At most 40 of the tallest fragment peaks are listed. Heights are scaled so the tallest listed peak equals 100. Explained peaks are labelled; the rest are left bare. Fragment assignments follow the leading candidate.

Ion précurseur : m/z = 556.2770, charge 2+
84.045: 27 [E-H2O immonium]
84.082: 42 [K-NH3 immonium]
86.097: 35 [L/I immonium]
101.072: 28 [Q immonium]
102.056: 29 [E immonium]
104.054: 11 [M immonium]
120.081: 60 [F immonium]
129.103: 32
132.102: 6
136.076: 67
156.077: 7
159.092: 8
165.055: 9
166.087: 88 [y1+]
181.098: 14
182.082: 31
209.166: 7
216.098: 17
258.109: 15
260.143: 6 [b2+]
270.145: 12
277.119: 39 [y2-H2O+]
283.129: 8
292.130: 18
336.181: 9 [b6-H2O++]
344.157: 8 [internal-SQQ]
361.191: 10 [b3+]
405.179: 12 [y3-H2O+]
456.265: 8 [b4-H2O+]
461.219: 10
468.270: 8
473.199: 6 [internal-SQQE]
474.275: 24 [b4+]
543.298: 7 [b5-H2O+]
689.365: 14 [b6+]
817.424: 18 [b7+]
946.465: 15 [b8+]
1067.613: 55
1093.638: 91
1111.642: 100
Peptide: KMTISQQEF [99%]
Mods: none | Chemical formula: C48H78N12O16S | Calculated mass: 1110.5379 Da | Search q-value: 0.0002 | Order not fixed by the main ion series: K1-M2, S5-Q6

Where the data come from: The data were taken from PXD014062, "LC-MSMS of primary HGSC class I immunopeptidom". The sample analysed here came from Homo sapiens. Sample details: material: ovarian tumor tissue; clinical group: high-grade serous ovarian carcinoma; extract: MHC class I immunoprecipitated peptides (W6/32). The samples were not digested with a protease. Instrument used: Q Exactive HF.